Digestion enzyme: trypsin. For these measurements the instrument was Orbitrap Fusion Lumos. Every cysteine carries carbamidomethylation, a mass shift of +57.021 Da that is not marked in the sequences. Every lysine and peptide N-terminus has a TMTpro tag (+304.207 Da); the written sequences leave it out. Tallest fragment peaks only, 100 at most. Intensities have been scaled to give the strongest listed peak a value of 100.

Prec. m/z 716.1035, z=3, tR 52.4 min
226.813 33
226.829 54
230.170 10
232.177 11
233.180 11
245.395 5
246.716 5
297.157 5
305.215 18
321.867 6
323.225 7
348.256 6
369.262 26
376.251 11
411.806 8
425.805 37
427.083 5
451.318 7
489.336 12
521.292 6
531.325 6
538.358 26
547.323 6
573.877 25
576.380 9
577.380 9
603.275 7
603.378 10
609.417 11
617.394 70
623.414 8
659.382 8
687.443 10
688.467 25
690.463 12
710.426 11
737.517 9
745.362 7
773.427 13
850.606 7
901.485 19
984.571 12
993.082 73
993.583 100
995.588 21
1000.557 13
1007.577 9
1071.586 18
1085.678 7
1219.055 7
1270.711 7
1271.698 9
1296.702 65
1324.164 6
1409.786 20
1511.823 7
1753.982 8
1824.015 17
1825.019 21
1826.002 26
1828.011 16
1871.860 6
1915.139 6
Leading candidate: KLPQAVQNQGVTVR [confident]
Mods: only the fixed ones
Molecular formula: C82[13C]14H166N24[15N]4O26
Monoisotopic mass: 2145.2879 Da
Explained intensity: 32%
Cleavages seen: 8 of 13
Precursor neutral mass: 2145.289 Da
Residues whose order the peaks leave open: P3-Q4, G10-R14
Peak identities: 297.16 internal PQA | 305.22 intact tag | 369.26 b1^2 | 425.81 b2^2 | 531.33 y5 | 538.36 b4^2 | 573.88 b5^2 | 623.41 b6^2 | 659.38 y6 | 687.44 b7^2 | 710.43 prec-NH3^3 | 737.52 b1 | 773.43 y7 | 850.61 b2 | 901.49 y8 | 1000.56 y9 | 1071.59 y10 | 1296.70 y12 | 1409.79 y13